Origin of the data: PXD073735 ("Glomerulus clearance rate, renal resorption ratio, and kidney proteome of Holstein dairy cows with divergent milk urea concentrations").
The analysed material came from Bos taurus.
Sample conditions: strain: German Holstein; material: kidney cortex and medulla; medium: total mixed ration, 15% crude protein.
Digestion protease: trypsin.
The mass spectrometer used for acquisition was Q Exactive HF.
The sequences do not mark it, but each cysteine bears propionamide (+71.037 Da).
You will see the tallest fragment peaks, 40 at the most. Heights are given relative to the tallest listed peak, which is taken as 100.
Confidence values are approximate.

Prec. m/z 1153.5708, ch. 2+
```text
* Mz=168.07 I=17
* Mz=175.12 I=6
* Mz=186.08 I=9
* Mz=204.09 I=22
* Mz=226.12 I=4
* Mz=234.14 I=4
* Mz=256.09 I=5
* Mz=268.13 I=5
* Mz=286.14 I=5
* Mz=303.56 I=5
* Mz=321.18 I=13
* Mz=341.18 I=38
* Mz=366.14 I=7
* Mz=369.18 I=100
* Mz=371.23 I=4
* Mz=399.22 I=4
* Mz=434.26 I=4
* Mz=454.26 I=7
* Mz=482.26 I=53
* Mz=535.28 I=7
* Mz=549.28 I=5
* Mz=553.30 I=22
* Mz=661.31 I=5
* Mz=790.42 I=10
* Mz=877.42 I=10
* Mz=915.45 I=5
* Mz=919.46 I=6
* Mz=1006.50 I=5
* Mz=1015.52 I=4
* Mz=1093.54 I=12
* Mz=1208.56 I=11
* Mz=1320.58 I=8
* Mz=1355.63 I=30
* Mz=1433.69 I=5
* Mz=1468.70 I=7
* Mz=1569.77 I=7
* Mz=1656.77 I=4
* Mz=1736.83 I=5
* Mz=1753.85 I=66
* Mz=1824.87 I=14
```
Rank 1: TN[Ammonia-loss]GIIAPSTIFDSSELQDLSSK (confidence 70%)
Neutral mass: 2305.127 Da
Peak annotations:
m/z 234.14: y2+
m/z 256.09: b3+
m/z 268.13: int N[Ammonia-loss]GI
m/z 286.14: int PST
m/z 321.18: y3+
m/z 341.18: a4+
m/z 369.18: b4+
m/z 399.22: int PSTI
m/z 434.26: y4+
m/z 454.26: a5+
m/z 482.26: b5+
m/z 535.28: b6-H2O+
m/z 549.28: y5+
m/z 553.30: b6+
m/z 790.42: y7+
m/z 877.42: y16++
m/z 919.46: y8+
m/z 1006.50: y9+
m/z 1093.54: y10+
m/z 1208.56: y11+
m/z 1355.63: y12+
m/z 1468.70: y13+
m/z 1569.77: y14+
m/z 1656.77: y15+
m/z 1736.83: y16-NH3+
m/z 1753.85: y16+
m/z 1824.87: y17+